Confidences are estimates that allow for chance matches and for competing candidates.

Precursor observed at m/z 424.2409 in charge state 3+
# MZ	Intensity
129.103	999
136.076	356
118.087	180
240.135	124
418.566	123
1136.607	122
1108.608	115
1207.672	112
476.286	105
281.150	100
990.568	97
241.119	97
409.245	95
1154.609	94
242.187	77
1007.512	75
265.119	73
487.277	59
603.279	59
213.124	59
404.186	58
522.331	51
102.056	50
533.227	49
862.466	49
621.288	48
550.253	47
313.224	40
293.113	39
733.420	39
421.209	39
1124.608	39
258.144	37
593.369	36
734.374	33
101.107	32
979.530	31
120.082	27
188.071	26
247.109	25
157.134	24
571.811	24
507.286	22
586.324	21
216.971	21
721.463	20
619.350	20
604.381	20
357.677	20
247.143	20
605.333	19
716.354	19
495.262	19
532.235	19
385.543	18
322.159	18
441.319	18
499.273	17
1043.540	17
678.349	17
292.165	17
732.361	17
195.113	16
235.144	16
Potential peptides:
1. KEYEKALKYV - very strong
Elemental formula: C60H95N13O17
Precursor mass error: +3.1 ppm
Share of listed intensity explained: 53%
Backbone bonds with an ion: 9 of 9
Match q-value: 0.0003
Order not fixed by the main ion series: none
Fragment matches: 101.107 -> a1 | 102.056 -> imm E | 118.087 -> y1 | 136.076 -> imm Y | 240.135 -> b2-H2O | 241.119 -> b2-NH3 | 242.187 -> internal-LK | 258.144 -> b2 | 265.119 -> internal-EY-CO | 281.150 -> y2 | 292.165 -> internal-KY | 293.113 -> internal-EY | 313.224 -> internal-KAL | 404.186 -> b3-NH3 | 409.245 -> y3 | 418.566 -> precursor-NH3+++ | 421.209 -> b3 | 441.319 -> internal-KALK | 476.286 -> internal-ALKY | 487.277 -> b8-NH3++ | 507.286 -> y8++ | 522.331 -> y4 | 532.235 -> b4-H2O | 533.227 -> b4-NH3 | 550.253 -> b4 | 571.811 -> y9++ | 593.369 -> y5 | 678.349 -> b5 | 721.463 -> y6 | 732.361 -> b6-NH3 | 862.466 -> b7 | 990.568 -> b8 | 1124.608 -> y9-H2O | 1136.607 -> b9-NH3

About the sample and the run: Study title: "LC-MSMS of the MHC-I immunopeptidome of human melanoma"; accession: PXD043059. Derived from Homo sapiens. Experimental condition: extract: MHC class I immunoprecipitated peptides. Digestion protocol: none (no protease). Instrument = orbitrap.